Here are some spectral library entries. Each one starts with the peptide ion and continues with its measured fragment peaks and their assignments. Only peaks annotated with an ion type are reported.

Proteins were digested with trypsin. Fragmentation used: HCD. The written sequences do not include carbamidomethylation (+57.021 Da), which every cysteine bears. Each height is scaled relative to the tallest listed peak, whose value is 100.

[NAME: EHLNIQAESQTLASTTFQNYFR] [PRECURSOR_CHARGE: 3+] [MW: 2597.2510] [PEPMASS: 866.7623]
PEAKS
175.119 ... 16 y1+
187.144 ... 5 internal TL-CO
201.087 ... 6 internal AE
215.139 ... 7 internal TL
216.098 ... 9 internal SQ
228.134 ... 5 internal LN
249.098 ... 7 b2-H2O+
267.109 ... 15 b2+
322.187 ... 12 y2+
380.193 ... 10 b3+
476.225 ... 6 b4-H2O+
485.250 ... 7 y3+
494.236 ... 10 b4+
589.309 ... 8 b5-H2O+
599.293 ... 21 y4+
607.319 ... 16 b5+
617.297 ... 33 b11-H2O++
626.301 ... 20 b11++
674.339 ... 6 y11++
717.368 ... 9 b6-H2O+
727.352 ... 30 y5+
735.378 ... 26 b6+
788.404 ... 5 b7-H2O+
806.415 ... 18 b7+
874.420 ... 53 y6+
917.446 ... 5 b8-H2O+
935.458 ... 27 b8+
975.467 ... 47 y7+
1004.477 ... 6 b9-H2O+
1022.490 ... 12 b9+
1076.515 ... 35 y8+
1132.536 ... 7 b10-H2O+
1146.528 ... 5 y9-NH3+
1150.546 ... 12 b10+
1163.546 ... 92 y9+
1216.572 ... 13 y10-H2O+
1233.586 ... 21 b11-H2O+
1234.583 ... 100 y10+
1251.594 ... 15 b11+
1329.656 ... 5 y11-H2O+
1347.665 ... 21 y11+
1364.677 ... 6 b12+
1448.714 ... 11 y12+
ID confidence: very high

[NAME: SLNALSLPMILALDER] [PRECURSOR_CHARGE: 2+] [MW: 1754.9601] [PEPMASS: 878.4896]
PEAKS
158.092 ... 3 y1-NH3+
173.128 ... 5 a2+
175.119 ... 4 y1+
186.087 ... 4 internal NA
201.123 ... 5 b2+
228.134 ... 2 internal LN
297.155 ... 2 b3-H2O+
299.171 ... 5 internal LNA
304.161 ... 13 y2+
315.166 ... 13 b3+
358.208 ... 3 a4+
368.192 ... 9 b4-H2O+
369.176 ... 2 b4-NH3+
386.203 ... 17 b4+
419.188 ... 2 y3+
471.292 ... 3 a5+
481.277 ... 4 b5-H2O+
482.260 ... 2 b5-NH3+
499.287 ... 4 b5+
532.272 ... 2 y4+
568.308 ... 18 b6-H2O+
586.319 ... 3 b6+
603.309 ... 5 y5+
681.392 ... 3 b7-H2O+
699.402 ... 1 b7+
716.393 ... 4 y6+
829.477 ... 3 y7+
960.517 ... 2 y8+
1040.540 ... 1 y9-NH3+
1057.570 ... 100 y9+
1170.653 ... 17 y10+
1257.685 ... 47 y11+
1370.768 ... 14 y12+
1441.805 ... 5 y13+
1555.849 ... 2 y14+
ID confidence: very high